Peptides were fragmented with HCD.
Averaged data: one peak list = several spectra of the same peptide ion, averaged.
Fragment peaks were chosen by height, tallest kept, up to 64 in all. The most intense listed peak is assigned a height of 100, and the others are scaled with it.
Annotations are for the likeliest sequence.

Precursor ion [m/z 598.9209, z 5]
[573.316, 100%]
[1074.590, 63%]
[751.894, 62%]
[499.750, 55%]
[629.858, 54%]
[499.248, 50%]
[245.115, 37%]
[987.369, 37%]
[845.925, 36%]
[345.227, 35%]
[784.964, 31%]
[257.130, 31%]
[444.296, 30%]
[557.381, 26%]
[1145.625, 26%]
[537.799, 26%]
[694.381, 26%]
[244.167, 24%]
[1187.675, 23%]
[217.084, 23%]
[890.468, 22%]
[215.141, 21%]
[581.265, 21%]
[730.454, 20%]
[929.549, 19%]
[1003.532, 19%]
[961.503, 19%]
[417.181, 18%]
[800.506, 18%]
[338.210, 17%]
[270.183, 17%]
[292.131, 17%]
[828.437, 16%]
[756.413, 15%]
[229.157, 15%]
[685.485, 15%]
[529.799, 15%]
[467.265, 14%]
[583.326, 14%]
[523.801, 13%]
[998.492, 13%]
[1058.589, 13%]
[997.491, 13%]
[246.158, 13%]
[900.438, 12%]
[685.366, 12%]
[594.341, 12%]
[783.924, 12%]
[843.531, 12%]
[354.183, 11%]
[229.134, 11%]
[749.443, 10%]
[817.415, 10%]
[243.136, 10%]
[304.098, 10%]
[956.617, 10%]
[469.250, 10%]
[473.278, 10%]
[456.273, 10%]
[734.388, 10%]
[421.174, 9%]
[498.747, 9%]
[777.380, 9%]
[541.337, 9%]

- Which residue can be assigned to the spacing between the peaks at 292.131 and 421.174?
  The separation is 129.043, consistent with glutamate (E) at residue mass 129.043.

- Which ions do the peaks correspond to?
  y2 +AR at 246.158, y3 +V at 345.227, y4 +V at 444.296, y5 +L at 557.381, y7 +DK at 800.506, y8 +E at 929.549, y9 +E at 1058.589, y9²⁺ at 529.799, y10 +S at 1145.625, y10²⁺ at 573.316, y11²⁺ +L at 629.858, y12²⁺ +E at 694.381, y13²⁺ +D at 751.894, y14²⁺ +M at 817.415, y15²⁺ +G at 845.925, b2 +YQ at 292.131, b3 +E at 421.174, b6 +LKD at 777.380, b7 +I at 890.468, b9 +IA at 1074.590, b9²⁺ at 537.799, b10 +I at 1187.675, b10²⁺ at 594.341, y2-NH3 at 229.134, y8-H2O²⁺ at 456.273, EL-CO internal at 215.141, SE internal at 217.084, EL internal at 243.136, VVA internal at 270.183, GMD internal at 304.098, LGMD internal at 417.181

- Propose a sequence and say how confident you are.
  #1 YQELKDIIAILGMDELSEEDKLVVAR - 99%

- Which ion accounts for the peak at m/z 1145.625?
  Ion: y10. m/z: 1145.625. Corresponds to the last 10 residues (SEEDKLVVAR), charge 1+.